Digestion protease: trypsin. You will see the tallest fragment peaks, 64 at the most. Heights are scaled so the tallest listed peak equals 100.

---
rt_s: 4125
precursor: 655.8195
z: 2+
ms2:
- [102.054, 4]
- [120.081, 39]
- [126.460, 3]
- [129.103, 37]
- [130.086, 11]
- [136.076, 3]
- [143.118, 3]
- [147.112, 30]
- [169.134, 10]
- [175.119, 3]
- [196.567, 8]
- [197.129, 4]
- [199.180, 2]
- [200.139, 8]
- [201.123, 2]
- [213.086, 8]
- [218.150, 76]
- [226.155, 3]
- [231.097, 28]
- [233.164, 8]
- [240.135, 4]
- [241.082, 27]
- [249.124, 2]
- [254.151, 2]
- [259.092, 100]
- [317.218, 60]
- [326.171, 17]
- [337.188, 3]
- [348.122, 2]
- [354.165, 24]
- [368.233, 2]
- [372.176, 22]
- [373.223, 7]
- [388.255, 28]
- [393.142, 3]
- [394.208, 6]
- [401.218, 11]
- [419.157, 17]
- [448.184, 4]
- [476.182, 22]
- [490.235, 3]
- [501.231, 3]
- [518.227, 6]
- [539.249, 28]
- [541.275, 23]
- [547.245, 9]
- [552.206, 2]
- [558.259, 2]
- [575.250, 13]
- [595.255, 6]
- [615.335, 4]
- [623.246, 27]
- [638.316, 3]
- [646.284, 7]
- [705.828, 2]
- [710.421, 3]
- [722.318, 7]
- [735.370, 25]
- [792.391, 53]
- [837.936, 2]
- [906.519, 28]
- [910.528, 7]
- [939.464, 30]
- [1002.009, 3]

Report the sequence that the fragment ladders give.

Precursor neutral mass is 1309.624 Da (m/z 655.8195, charge state 2+).

y ladder (C-terminus first), start = water + proton (19.018):
y1 147.112: +128.094 = K
y2 218.150: +71.038 = A
y3 317.218: +99.068 = V
y4 388.255: +71.037 = A
y5 539.249: +150.994 = C(+47.98)
y6 638.316: +99.067 = V
y7 735.370: +97.054 = P
y8 792.391: +57.021 = G
y9 939.464: +147.073 = F
Delta (MH+ - last y): 371.17 = an unread stretch

b-ion ladder, read starting at the N-terminus, from a single proton (1.007):
b2 259.092: +258.085 = perhaps E + E
b3 372.176: +113.084 = L/I

Partial sequence: (258.085 Da)LFGPVC[Trioxidation]AVAK. Any L could be I.

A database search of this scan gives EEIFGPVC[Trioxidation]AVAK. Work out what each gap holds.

EE weighs 258.085, for the gap of 258.085.
Total: 1309.622 Da calculated, 1309.624 Da from the precursor.

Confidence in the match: 0.90
Fragment matches:
- 102.054: a1
- 120.081: F immonium
- 129.103: y1-H2O
- 130.086: y1-NH3
- 147.112: y1
- 169.134: PV-CO internal
- 197.129: PV internal
- 200.139: y2-H2O
- 201.123: y2-NH3
- 218.150: y2
- 231.097: a2
- 241.082: b2-H2O
- 254.151: GPV internal
- 259.092: b2
- 317.218: y3
- 348.122: PVC[Trioxidation] internal
- 354.165: b3-H2O
- 372.176: b3
- 388.255: y4
- 393.142: C[Trioxidation]AVA internal
- 401.218: FGPV internal
- 419.157: PVC[Trioxidation]A internal
- 501.231: b4-H2O
- 518.227: PVC[Trioxidation]AV internal
- 539.249: y5
- 558.259: b5-H2O
- 638.316: y6
- 735.370: y7
- 792.391: y8
- 939.464: y9